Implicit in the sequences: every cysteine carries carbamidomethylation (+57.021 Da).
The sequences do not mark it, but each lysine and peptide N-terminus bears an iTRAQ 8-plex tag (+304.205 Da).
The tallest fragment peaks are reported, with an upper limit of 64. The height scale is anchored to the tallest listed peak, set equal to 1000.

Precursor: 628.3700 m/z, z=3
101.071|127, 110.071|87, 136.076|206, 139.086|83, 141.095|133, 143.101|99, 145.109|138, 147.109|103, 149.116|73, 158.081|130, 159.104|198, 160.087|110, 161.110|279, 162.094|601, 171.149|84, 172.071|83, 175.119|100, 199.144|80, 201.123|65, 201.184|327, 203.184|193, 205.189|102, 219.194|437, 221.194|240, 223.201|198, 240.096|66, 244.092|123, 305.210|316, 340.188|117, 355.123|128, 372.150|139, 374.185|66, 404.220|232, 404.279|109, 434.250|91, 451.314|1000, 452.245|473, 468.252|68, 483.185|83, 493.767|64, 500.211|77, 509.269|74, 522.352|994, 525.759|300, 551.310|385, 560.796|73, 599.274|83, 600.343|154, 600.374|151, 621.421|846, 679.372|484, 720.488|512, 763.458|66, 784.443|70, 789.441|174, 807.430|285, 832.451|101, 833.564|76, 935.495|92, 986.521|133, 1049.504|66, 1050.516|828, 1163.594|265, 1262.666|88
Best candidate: M(+15.99)VQQQDIVVAK
ID confidence: high, 99%
Molecular formula: C68[13C]14H143N21[15N]2O24S; Calculated mass: 1882.0807 Da; Precursor mass error: +3.9 ppm; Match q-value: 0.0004; Taxon: Phaeodactylum tricornutum; Order taken from the database: none
Peak assignments:
101.07	immonium Q
171.15	VV-CO internal
199.14	VV internal
244.09	QD internal
305.21	intact tag
372.15	QQD internal
451.31	y1+
452.25	b1+
500.21	QQQD internal
522.35	y2+
551.31	b2+
621.42	y3+
679.37	b3+
720.49	y4+
807.43	b4+
833.56	y5+
935.50	b5+
986.52	b6-CH4SO+
1050.52	b6+
1163.59	b7+
1262.67	b8+

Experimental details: Sample species: Phaeodactylum tricornutum. Recorded for this sample: material: cells. Proteins were digested with trypsin. The data come from LTQ Orbitrap Velos.